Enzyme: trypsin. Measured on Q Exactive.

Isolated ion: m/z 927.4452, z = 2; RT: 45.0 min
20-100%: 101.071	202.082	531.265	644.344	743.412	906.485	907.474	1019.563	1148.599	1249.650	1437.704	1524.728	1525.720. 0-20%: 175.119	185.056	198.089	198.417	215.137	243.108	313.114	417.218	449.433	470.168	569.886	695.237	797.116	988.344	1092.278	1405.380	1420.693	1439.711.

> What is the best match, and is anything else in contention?
SNQSGMTEIYVLNQNR, 0.99

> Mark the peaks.
y10 (1249.650), y7 (906.485), y9 (1148.599), y12 (1437.704), y8 (1019.563), imm(Q) (101.071), y4 (531.265), y5 (644.344), y6 (743.412), b2 (202.082), y13 13C (1525.720), y13 (1524.728), y1 (175.119), y12-NH3 (1420.693), b2-NH3 (185.056), b3-NH3 (313.114), y3 (417.218), NQ internal (243.108)